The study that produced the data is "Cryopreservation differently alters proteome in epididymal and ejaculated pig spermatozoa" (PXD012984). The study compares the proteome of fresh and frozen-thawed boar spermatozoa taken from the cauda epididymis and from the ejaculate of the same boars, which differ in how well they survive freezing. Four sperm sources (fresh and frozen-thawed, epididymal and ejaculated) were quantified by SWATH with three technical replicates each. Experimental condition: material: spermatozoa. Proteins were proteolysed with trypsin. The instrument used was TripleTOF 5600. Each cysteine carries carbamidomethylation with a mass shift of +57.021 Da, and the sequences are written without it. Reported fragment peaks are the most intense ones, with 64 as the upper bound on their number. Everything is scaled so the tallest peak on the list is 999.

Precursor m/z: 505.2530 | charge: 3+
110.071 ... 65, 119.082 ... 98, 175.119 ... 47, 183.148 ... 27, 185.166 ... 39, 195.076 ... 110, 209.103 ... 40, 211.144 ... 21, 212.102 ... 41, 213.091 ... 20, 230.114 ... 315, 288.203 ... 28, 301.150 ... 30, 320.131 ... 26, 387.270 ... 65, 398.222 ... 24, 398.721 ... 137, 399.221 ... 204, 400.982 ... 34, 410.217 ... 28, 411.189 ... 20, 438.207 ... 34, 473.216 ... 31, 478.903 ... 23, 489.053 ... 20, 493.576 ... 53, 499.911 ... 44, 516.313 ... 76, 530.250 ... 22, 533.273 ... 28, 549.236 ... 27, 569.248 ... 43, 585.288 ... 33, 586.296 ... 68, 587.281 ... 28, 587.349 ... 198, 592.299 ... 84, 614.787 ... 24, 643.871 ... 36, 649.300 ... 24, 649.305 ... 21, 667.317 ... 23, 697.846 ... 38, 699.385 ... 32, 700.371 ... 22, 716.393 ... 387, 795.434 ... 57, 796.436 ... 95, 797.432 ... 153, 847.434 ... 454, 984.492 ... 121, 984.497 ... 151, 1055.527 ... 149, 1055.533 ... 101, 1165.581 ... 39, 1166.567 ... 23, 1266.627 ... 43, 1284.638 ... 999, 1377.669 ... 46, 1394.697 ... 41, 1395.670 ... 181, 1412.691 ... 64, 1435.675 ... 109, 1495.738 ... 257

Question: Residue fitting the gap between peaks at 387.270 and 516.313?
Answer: The separation is 129.043, consistent with glutamate (E) at residue mass 129.043.

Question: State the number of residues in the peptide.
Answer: 13 residues in total.

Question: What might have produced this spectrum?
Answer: TQTQAHMEAEVLR
Chance of being right: 0.99

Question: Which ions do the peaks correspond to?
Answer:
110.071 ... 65 imm. H, 119.082 ... 98 ?, 175.119 ... 47 y1, 183.148 ... 27 ?, 185.166 ... 39 ?, 195.076 ... 110 ?, 209.103 ... 40 int AH, 211.144 ... 21 ?, 212.102 ... 41 b2-H2O, 213.091 ... 20 b2-NH3, 230.114 ... 315 b2, 288.203 ... 28 y2, 301.150 ... 30 int TQA, 320.131 ... 26 ?, 387.270 ... 65 y3, 398.222 ... 24 ?, 398.721 ... 137 ?, 399.221 ... 204 ?, 400.982 ... 34 ?, 410.217 ... 28 ?, 411.189 ... 20 ?, 438.207 ... 34 int TQAH, 473.216 ... 31 ?, 478.903 ... 23 ?, 489.053 ... 20 ?, 493.576 ... 53 ?, 499.911 ... 44 ?, 516.313 ... 76 y4, 530.250 ... 22 b5, 533.273 ... 28 ?, 549.236 ... 27 ?, 569.248 ... 43 ?, 585.288 ... 33 ?, 586.296 ... 68 ?, 587.281 ... 28 ?, 587.349 ... 198 y5, 592.299 ... 84 y10++, 614.787 ... 24 ?, 643.871 ... 36 ?, 649.300 ... 24 ?, 649.305 ... 21 b6-H2O, 667.317 ... 23 b6, 697.846 ... 38 y12-H2O++, 699.385 ... 32 ?, 700.371 ... 22 ?, 716.393 ... 387 y6, 795.434 ... 57 ?, 796.436 ... 95 ?, 797.432 ... 153 ?, 847.434 ... 454 y7, 984.492 ... 121 y8, 984.497 ... 151 ?, 1055.527 ... 149 ?, 1055.533 ... 101 y9, 1165.581 ... 39 y10-H2O, 1166.567 ... 23 y10-NH3, 1266.627 ... 43 y11-H2O, 1284.638 ... 999 y11, 1377.669 ... 46 ?, 1394.697 ... 41 y12-H2O, 1395.670 ... 181 y12-NH3, 1412.691 ... 64 y12, 1435.675 ... 109 ?, 1495.738 ... 257 ?